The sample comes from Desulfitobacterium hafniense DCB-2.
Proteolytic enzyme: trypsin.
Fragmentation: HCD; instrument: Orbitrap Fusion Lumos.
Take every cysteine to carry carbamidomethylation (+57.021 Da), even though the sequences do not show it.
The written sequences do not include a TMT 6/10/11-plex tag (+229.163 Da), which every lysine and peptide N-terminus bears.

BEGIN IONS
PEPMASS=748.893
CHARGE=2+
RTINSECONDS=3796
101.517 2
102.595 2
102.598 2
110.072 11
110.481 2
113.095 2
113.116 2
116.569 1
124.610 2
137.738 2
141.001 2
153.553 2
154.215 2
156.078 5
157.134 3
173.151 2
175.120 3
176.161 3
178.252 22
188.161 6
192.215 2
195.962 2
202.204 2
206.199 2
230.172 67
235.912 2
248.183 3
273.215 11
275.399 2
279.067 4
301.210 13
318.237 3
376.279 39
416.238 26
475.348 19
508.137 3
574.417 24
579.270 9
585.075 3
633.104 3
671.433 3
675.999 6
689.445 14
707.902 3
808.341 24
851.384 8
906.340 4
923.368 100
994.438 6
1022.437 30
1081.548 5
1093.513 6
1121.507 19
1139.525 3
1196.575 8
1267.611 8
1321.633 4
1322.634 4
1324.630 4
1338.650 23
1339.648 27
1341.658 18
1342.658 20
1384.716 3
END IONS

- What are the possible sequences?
  ADM(diox)NDDVVK
Probability: 90%

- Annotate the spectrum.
  376.28 [y1]; 475.35 [y2]; 574.42 [y3]; 689.45 [y4]; 1081.55 [y7]; 1196.58 [y8]; 301.21 [b1]; 416.24 [b2]; 579.27 [b3]; 808.34 [b5]; 923.37 [b6]; 1022.44 [b7]; 1121.51 [b8]; 671.43 [y4-18]; 906.34 [b6-17]; 273.22 [a1]; 994.44 [a7]; 1093.51 [a8]; 279.07 [DM(diox) internal]; 508.14 [DM(diox)ND internal]; 230.17 [whole tag]

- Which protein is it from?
  Putative cell wall binding repeat 2-containing protein (Dhaf_4483, B8FWI6), residues 90 to 98.

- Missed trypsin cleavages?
  There are none.

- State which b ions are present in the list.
  b1, b2, b3, b5, b6, b7 and b8.

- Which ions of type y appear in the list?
  y1, y2, y3, y4, y7 and y8.